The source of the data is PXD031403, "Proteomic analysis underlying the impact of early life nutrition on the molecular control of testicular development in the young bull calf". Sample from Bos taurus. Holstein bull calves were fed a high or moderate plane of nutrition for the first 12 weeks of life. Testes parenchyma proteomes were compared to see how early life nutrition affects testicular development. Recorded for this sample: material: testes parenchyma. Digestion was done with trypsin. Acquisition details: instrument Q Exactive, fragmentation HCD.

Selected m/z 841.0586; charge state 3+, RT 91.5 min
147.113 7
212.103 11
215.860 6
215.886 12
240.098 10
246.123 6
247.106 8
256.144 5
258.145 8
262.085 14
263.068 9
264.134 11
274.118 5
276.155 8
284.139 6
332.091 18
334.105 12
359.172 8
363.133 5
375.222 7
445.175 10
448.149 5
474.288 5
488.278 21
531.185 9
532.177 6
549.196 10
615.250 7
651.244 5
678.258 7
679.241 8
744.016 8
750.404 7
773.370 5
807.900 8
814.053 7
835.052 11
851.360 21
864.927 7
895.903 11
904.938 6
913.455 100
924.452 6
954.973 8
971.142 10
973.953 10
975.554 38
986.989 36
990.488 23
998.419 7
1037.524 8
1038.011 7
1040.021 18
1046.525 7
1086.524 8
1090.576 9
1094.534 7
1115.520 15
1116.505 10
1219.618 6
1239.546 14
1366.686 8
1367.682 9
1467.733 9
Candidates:
1. ADM[Oxidation]NTFPNFTFEDPKFEVVEK, 99%
Calculated monoisotopic mass: 2520.1519 Da | Precursor mass error: +0.8 ppm | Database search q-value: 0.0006 | From protein: ATP synthase peripheral stalk subunit F6, mitochondrial (ATP5PF, P02721) | Neutral mass: 2520.154 Da | Order taken from the database: A1-M3, P14-K15, F16-E17
Annotated peaks:
913.455	y15(2+)
975.554	y8
986.989	y16(2+)
488.278	y8(2+)
262.085	internal-M[Oxidation]N
334.105	b3
212.103	internal-PN
835.052	precursor-H2O(3+)
549.196	b5
1367.682	y11 M+1
1090.576	y9
531.185	b5-H2O
1467.733	y12
263.068	internal-DM[Oxidation]
1037.524	y17(2+)
1366.686	y11
359.172	internal-FPN
258.145	y2-H2O
276.155	y2
679.241	b6-NH3
807.900	y13(2+)
750.404	y6
147.113	y1
864.927	y14(2+)
678.258	b6-H2O
375.222	y3
1094.534	y18(2+)
904.938	y15-NH3(2+)
1219.618	y10
532.177	b5-NH3
448.149	b4
363.133	internal-M[Oxidation]NT
474.288	y4